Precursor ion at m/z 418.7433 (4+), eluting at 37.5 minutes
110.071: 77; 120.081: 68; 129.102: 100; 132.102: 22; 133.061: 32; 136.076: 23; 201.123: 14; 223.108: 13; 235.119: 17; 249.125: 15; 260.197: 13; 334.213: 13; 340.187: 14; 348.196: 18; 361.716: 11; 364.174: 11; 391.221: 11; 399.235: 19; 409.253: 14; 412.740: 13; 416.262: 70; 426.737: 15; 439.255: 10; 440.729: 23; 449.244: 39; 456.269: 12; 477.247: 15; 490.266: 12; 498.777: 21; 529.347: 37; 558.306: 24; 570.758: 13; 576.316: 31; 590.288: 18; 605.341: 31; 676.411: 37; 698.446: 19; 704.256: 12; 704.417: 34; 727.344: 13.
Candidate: KKTVSSHEVFLQRL
Reliability: fairly high
Runners-up: none found
Mods: none
Intensity explained: 54%
Cleavages seen: 6 of 13
From protein: Sorting nexin-5 (SNX5, Q9Y5X3)
Residues: 137-150
Precursor neutral mass: 1670.944 Da
What each peak is:
110.071,imm. H
120.081,imm. F
129.102,b2(2+)
132.102,y1
201.123,internal-TV
399.235,y3-NH3
416.262,y3
440.729,b8-NH3(2+)
449.244,b8(2+)
490.266,b9-NH3(2+)
498.777,b9(2+)
529.347,y4
676.411,y5

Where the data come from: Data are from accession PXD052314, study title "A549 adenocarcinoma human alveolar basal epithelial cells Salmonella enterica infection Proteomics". Organisms in this study: Escherichia coli and Homo sapiens. Recorded for this sample: strain: A549; material: cells. No protease was added before measurement. Instrument: Orbitrap Exploris 480 (fragmentation by HCD).